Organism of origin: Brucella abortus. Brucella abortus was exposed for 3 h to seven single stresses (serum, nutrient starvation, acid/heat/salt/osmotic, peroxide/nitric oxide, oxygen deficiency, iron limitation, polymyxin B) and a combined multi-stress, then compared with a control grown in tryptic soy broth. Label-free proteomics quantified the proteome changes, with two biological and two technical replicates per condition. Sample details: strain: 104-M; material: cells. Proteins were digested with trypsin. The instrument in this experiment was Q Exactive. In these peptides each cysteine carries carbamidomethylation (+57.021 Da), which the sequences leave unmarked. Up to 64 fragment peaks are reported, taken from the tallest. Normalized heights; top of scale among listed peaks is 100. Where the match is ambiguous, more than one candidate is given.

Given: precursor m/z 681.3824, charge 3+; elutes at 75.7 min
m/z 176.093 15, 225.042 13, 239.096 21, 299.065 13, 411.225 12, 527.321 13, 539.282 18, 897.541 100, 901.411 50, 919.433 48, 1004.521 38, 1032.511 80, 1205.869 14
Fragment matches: y8 at 897.54; b10 at 1032.51; b9-H2O at 901.41; b9 at 919.43; a10 at 1004.52; internal PALEQ at 539.28; internal PALE at 411.23
Proposed sequence: RFGLDGGESLIPALEQIVK [weak, 60%] or anything else [weak, 40%]
Precursor neutral mass: 2041.125 Da